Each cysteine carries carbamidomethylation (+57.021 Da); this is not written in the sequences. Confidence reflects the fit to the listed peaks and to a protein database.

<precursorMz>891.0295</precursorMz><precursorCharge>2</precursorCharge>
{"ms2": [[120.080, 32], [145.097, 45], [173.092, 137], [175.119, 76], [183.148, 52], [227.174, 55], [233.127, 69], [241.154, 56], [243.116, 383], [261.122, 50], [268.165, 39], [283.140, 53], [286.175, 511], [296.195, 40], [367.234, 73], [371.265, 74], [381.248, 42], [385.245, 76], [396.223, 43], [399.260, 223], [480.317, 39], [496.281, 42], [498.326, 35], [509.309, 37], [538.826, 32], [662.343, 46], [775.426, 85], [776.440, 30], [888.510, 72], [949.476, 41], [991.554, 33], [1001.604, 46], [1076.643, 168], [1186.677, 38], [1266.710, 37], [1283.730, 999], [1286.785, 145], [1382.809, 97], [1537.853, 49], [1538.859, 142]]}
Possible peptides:
1) TALLVPNALIIATVTDR (confidence 99%)
Modified residues: none
Elemental formula: C80H141N21O24
Calculated mass: 1780.0458 Da
Mass error: -0.8 ppm
Precursor neutral mass: 1780.044 Da
Order not shown by the fragments: T1-A2, N7-A8, A12-D16
Peaks accounted for: y12 (1283.73), b3 (286.18), b4 (399.26), b2 (173.09), y13 (1382.81), y7 (775.43), y1 (175.12), internal-IATV (385.25), a4 (371.27), y8 (888.51), internal-LL (227.17), internal-PNA (283.14), y6 (662.34), y9 (1001.60), a2 (145.10), internal-PNAL (396.22), b4-H2O (381.25), b5-H2O (480.32), b3-H2O (268.17), y11 (1186.68), internal-PNALI (509.31), y12-NH3 (1266.71), b5 (498.33)

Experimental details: Conditions of this sample: run type: standard. Frag. method: HCD. Source: synthetic peptides.